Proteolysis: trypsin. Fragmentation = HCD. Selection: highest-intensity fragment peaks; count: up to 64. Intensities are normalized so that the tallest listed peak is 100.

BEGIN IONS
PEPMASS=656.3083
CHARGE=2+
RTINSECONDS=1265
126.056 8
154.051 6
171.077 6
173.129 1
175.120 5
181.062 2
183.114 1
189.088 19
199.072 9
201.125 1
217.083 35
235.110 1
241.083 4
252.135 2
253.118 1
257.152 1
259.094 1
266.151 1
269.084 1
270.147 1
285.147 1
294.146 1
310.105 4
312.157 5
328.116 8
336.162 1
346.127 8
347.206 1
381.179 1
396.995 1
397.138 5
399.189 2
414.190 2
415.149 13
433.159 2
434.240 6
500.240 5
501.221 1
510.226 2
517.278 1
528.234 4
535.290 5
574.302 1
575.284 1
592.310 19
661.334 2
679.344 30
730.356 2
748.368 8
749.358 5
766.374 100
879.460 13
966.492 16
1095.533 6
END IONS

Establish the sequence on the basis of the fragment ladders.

Given a precursor m/z of 656.3083 and a charge of 2+, the neutral mass equals 1310.602 Da.

The y ladder begins at 19.018 (water plus a proton) and is read from the C-terminus:
y1 175.120: +156.102 = R
y3 347.206: +172.086 = maybe A + T; order not shown
y4 434.240: +87.034 = S
y5 535.290: +101.050 = T
y6 592.310: +57.020 = G
y7 679.344: +87.034 = S
y8 766.374: +87.030 = S
y9 879.460: +113.086 = L/I
y10 966.492: +87.032 = S
y11 1095.533: +129.041 = E
What is left from the last y ion to MH+: 216.08 = maybe D + T, or E + S; order not shown

b ladder, read from the N-terminal end, beginning with a proton (1.007):
b2 217.083: +216.076 = maybe D + T, or E + S; order not shown
b3 346.127: +129.044 = E
b4 433.159: +87.032 = S

That gives <gap 216.076>ESLSSGTS<gap 172.086>R; these steps do not settle the rest. Any L could be I.

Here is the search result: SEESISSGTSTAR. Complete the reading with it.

Gap 216.076 -> SE (216.075)
Gap 172.086 -> TA (172.085)
Whole peptide: calculated 1310.595 Da, measured 1310.602.

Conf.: firm, 99%
Fragment ions:
766.374  y(8)
217.083  b(2)
679.344  y(7)
592.310  y(6)
189.088  a(2)
966.492  y(10)
879.460  y(9)
415.149  b(4)-H2O
199.072  b(2)-H2O
346.127  b(3)
748.368  y(8)-H2O
328.116  b(3)-H2O
1095.533  y(11)
434.240  y(4)
535.290  y(5)
175.120  y(1)
528.234  b(5)-H2O
241.083  int EE-H2O
433.159  b(4)
661.334  y(7)-H2O
201.125  int SI
575.284  y(6)-NH3
574.302  y(6)-H2O
347.206  y(3)
517.278  y(5)-H2O
259.094  int EE
173.129  int SI-CO
183.114  int SI-H2O